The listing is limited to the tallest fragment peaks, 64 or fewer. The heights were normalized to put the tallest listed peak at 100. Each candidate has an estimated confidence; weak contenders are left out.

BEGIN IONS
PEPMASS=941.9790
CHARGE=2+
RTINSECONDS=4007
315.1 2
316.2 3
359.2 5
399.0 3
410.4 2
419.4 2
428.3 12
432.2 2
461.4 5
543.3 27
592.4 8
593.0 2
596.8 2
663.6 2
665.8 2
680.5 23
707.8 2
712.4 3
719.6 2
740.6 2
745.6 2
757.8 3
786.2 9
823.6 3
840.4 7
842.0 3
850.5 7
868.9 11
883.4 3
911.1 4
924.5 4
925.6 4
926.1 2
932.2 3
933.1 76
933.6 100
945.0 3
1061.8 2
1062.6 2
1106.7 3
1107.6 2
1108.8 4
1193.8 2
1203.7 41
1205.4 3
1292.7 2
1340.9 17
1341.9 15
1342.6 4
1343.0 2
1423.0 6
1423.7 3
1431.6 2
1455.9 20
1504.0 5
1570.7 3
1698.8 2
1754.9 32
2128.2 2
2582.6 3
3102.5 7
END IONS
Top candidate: IAKDDHPGVQMVMEQGK
ID confidence: 99%
Intensity explained: 52%
Bonds covered: 10 of 16
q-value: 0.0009
Protein: sulfate adenylyltransferase (sat, A0A975BEK4)
Position in protein: 147-163
Observed mass: 1881.943 Da
Stretches of unproven order: I1-A2, G8-Q10, M11-V12, E14-G16
Ions assigned:
- 410.4: b4-H2O
- 428.3: b4
- 461.4: y4
- 543.3: b5
- 592.4: y5
- 680.5: b6
- 786.2: y14²⁺
- 868.9: b16²⁺
- 933.1: precursor-H2O²⁺
- 1061.8: b10
- 1106.7: y10
- 1107.6: y10 iso1
- 1203.7: y11
- 1340.9: y12
- 1341.9: y12 iso1
- 1455.9: y13
- 1570.7: y14
- 1698.8: y15

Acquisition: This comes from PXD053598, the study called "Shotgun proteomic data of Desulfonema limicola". The sample originates from Desulfonema limicola str. Jadebusen. Proteogenomic study of substrate-dependent catabolic and regulatory networks in the sulfate-reducing family Desulfobacteraceae. This dataset covers shotgun proteomes (soluble fraction) of Desulfonema limicola grown anaerobically with different organic substrates, here butyrate and a fatty acid mix, in biological replicates. Recorded for this sample: strain: Jadebusen; material: cells; extract: whole-cell urea/thiourea lysate, tryptic in-solution digest (shotgun). Digest: trypsin. Spectra from Bruker Daltonics amaZon series. Fragments were measured at unit resolution, so match them within 0.5 m/z.